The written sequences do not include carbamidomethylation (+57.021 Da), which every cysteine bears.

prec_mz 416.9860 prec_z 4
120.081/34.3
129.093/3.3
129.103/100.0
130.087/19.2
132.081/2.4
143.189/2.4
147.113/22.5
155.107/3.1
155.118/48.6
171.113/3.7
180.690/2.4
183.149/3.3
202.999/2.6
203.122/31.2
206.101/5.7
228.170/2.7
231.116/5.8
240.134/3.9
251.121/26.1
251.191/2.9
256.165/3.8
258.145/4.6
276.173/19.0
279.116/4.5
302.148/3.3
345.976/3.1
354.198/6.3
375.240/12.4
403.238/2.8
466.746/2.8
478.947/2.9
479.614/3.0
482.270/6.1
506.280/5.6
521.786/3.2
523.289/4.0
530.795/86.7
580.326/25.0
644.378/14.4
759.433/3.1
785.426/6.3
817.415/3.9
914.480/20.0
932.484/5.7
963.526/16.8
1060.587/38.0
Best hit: VMFKVPGFDRVLEK
Match confidence: very strong
Modifications: none | Formula: C78H125N19O19S | Monoisotopic mass: 1663.9120 Da | Error: +1.7 ppm | Cleavages seen: 7 of 13 | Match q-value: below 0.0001 | Precursor neutral mass: 1663.915 Da
Interpreted peaks:
ion	m/z
immonium F	120.08
y1-H2O	129.10
y1-NH3	130.09
y1	147.11
a2	203.12
int(KV)	228.17
b2	231.12
int(MF-CO)	251.12
y2-H2O	258.15
int(FK)	276.17
int(MF)	279.12
int(PGF)	302.15
y9+++	354.20
int(FKV)	375.24
y12+++	478.95
y8++	482.27
b4	506.28
y9-H2O++	521.79
y9++	530.80
y10++	580.33
y11++	644.38
b7	759.43
y8	963.53
y9	1060.59

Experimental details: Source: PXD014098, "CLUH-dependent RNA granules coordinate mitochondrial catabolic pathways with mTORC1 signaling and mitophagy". Sample origin: Mus musculus. Proteins extracted in 4% SDS, acetone precipitated, reduced/alkylated, LysC/trypsin digested, SDB-RPS StageTip desalted; Easy nLC 1000 with 50 cm C18 column, 240 min gradient, Q Exactive Plus DDA top10 HCD; MaxQuant LFQ. The proteins were cleaved with trypsin. Fragmentation = HCD.